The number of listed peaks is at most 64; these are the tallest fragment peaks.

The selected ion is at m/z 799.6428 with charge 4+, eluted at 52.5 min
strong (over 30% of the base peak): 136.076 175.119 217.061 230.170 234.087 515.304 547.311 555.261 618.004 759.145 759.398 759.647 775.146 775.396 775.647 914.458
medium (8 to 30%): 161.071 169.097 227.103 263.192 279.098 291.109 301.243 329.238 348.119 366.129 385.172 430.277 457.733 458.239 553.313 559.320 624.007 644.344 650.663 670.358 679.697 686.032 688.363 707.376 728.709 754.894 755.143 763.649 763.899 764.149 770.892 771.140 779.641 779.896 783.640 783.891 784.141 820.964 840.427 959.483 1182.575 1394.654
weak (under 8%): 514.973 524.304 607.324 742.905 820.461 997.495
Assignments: 175.119: y1+; 230.170: intact tag; 301.243: a1+; 329.238: b1+; 430.277: y4+; 457.733: y8++; 458.239: b6++; 515.304: b3+; 524.304: b10+++; 559.320: y5+; 607.324: b9++; 644.344: b4+; 650.663: b13+++; 670.358: y6-H2O+; 688.363: y6+; 775.146: prec-H3PO4++++; 775.396: prec-H3PO4++++ isotope; 775.647: prec-H3PO4++++ 2nd isotope; 783.640: prec-CH4SO++++; 783.891: prec-CH4SO++++ isotope; 784.141: prec-CH4SO++++ 2nd isotope; 820.461: b11-H3PO4++; 820.964: b11-H3PO4++ isotope; 914.458: y8+; 997.495: y9-CH4SO+; 1182.575: y11-CH4SO+; 1394.654: y13-CH4SO+
Assignment: (+229.16)-VADEDRLGQK(+229.16)S(+79.97)PDANM(+15.99)PEEEGVVR
How sure: 80%
Measured neutral mass: 3194.542 Da

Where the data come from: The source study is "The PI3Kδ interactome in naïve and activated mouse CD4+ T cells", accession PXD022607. Species sampled: Mus musculus. The sample: material: CD4+ T cell blasts; extract: streptavidin affinity purification; mixed: p110δ-AviTag vs control pull-down, unstimulated vs TCR-stimulated. The enzyme used for digestion was trypsin. Instrument used: Q Exactive Plus. Fragmentation used: HCD.